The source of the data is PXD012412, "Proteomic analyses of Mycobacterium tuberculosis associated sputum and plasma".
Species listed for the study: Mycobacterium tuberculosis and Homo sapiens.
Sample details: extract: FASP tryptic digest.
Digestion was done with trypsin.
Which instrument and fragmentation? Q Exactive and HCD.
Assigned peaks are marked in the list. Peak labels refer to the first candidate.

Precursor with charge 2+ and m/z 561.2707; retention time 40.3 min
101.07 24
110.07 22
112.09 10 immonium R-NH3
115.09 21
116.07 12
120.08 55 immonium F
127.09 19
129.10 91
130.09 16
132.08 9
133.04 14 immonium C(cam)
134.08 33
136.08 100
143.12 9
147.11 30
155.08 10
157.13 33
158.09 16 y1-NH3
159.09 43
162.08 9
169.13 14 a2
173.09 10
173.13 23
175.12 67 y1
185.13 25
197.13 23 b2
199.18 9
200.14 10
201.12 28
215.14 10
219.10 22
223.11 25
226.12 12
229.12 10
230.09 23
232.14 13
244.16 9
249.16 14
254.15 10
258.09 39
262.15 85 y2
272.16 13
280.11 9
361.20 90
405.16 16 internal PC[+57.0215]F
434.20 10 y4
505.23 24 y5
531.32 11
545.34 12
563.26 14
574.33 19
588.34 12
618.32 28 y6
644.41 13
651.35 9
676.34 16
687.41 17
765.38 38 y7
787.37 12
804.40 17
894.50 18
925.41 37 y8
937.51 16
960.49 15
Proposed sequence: VPC[+57.0215]FLAGDSR - 99%
Modifications: carbamidomethylation on C3
Precursor error: -6.0 ppm
Cleavages seen: 7 of 9
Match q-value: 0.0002
Observed mass: 1120.527 Da